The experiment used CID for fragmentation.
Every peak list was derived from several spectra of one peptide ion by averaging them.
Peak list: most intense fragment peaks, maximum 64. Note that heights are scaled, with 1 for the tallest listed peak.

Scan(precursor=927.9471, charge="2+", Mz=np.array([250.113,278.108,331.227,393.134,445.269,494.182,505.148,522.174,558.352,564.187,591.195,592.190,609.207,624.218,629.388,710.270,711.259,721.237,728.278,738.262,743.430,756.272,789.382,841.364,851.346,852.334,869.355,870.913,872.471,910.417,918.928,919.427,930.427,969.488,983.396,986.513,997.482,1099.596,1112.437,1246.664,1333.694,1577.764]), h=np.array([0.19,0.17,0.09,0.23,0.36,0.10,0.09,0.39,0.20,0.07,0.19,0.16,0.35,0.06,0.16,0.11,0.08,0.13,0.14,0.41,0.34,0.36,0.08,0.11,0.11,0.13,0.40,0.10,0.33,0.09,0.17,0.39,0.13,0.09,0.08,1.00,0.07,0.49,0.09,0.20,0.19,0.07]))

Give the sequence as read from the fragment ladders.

In neutral form, the 2+ precursor at m/z 927.9471 has a mass of 1853.880 Da.

Here is the y series, read from the C-terminus and starting from water plus a proton (19.018):
y? 331.227: +312.209 = a mass that would fit R + R
y? 445.269: +114.042 = N
y? 558.352: +113.083 = L/I
y? 629.388: +71.036 = A
y? 743.430: +114.042 = N
y? 872.471: +129.041 = E
y? 986.513: +114.042 = N
y? 1099.596: +113.083 = L/I
y? 1246.664: +147.068 = F
y? 1333.694: +87.030 = S
y? 1577.764: +244.070 = a gap, perhaps D + E, or M(+15.99) + P
Last y ion to whole peptide (MH+): 277.12 = a gap, perhaps N + Y

b ladder as read from the N-terminus, with a proton (1.007) as the base:
b2 278.108: +277.101 = a gap, perhaps N + Y
b3 393.134: +115.026 = D
b4 522.174: +129.040 = E
b5 609.207: +87.033 = S
b6 756.272: +147.065 = F
b7 869.355: +113.083 = L/I
b8 983.396: +114.041 = N
b9 1112.437: +129.041 = E

Combined: <277.101>DESFLNENALN<312.209>. These steps give only the mass of each gap. L stands for leucine or isoleucine, which have the same mass.

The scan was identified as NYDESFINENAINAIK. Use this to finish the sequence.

Gap 277.101 -> NY (277.106)
Gap 312.209 -> AIK (312.216)
The peptide's calculated mass is 1853.880 Da.

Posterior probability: 99%
Peaks accounted for: a2+ = 250.113, b2+ = 278.108, y3+ = 331.227, b3+ = 393.134, y4+ = 445.269, a4+ = 494.182, b4-NH3+ = 505.148, b4+ = 522.174, y5+ = 558.352, b5-H2O+ = 591.195, b5+ = 609.207, y6+ = 629.388, a6+ = 728.278, b6-H2O+ = 738.262, y7+ = 743.430, b6+ = 756.272, y14++ = 789.382, a7+ = 841.364, b7-H2O+ = 851.346, b7-NH3+ = 852.334, b7+ = 869.355, y15++ = 870.913, y8+ = 872.471, precursor-H2O++ = 918.928, precursor-NH3++ = 919.427, y9-NH3+ = 969.488, b8+ = 983.396, y9+ = 986.513, y10+ = 1099.596, b9+ = 1112.437, y11+ = 1246.664, y12+ = 1333.694, y14+ = 1577.764